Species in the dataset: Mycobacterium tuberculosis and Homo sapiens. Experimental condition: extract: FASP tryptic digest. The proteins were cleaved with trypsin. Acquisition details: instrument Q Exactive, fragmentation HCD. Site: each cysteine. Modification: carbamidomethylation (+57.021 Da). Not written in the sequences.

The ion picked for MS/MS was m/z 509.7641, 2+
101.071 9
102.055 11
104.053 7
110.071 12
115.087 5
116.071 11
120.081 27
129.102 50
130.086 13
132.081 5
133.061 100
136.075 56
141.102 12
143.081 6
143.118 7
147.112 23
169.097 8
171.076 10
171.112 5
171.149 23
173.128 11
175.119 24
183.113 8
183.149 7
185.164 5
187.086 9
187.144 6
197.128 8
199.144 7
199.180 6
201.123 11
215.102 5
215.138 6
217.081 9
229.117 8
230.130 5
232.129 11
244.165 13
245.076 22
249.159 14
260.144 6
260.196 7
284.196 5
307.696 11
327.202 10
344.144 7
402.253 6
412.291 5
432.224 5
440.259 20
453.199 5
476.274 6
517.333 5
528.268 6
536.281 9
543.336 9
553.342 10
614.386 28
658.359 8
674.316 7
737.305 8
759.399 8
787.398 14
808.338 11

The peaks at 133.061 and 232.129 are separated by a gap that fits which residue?
Observed 99.068, residue mass 99.068, matched to valine (V).

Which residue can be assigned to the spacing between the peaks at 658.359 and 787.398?
Delta = 129.039; match: glutamate (E) (residue mass 129.043).

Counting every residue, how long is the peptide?
Peptide length = 9 residues.

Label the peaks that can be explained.
102.06 is imm E, 104.05 is imm M, 133.06 is y1, 215.10 is y2-17, 232.13 is y2, 260.14 is b2, 284.20 is int GLI, 344.14 is y3-17, 412.29 is int KGLI, 543.34 is b5, 658.36 is b6, 759.40 is y7, 787.40 is b7

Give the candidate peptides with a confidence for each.
MKGLIDEVN - 98%